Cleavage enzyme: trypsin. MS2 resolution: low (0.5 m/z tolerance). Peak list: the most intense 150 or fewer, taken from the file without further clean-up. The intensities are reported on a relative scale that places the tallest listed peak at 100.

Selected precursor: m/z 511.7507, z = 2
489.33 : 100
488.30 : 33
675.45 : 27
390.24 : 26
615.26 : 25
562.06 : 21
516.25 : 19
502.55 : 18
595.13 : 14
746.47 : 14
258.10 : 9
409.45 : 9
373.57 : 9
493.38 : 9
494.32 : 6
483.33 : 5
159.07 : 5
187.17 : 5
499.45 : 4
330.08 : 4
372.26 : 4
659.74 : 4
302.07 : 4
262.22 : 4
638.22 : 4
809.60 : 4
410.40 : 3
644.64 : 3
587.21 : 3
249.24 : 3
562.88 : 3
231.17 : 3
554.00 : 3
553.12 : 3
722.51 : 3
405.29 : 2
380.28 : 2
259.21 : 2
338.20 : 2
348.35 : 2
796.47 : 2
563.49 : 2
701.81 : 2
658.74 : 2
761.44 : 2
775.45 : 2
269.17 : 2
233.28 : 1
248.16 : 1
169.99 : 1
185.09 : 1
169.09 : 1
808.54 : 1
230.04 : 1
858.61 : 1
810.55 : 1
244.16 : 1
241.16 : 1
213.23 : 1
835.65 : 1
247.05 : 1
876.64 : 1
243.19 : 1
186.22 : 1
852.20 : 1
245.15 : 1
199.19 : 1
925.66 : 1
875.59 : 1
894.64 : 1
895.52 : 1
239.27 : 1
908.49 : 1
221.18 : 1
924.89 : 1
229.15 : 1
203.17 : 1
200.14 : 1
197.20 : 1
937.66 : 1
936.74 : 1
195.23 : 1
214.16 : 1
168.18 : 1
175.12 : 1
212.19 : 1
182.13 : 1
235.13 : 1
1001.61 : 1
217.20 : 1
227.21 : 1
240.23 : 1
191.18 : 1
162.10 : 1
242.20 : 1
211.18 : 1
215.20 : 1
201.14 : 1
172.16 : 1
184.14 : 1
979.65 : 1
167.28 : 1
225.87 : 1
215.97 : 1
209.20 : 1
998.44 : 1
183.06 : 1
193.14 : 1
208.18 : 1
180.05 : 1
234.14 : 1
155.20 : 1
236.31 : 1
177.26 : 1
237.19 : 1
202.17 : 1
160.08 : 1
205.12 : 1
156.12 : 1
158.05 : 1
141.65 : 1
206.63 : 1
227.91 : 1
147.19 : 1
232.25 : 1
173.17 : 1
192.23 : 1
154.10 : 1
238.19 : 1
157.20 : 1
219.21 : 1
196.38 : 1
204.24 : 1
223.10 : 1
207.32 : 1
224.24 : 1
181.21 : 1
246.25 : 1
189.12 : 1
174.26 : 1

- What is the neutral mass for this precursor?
  By the relation M = (m/z − 1.00728) × 2, M is 1021.487 Da.

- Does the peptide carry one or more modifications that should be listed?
  Modifications to report: none.

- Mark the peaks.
  159.07 imm(W); 249.24 a2; 262.22 y2; 338.20 y5^2+; 348.35 b3; 372.26 y3-H2O; 373.57 y6^2+; 390.24 y3; 489.33 y4; 502.55 prec-H2O^2+; 516.25 b4-H2O; 615.26 b5-H2O; 675.45 y5; 746.47 y6

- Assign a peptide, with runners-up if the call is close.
  EFAWVQDK, 99%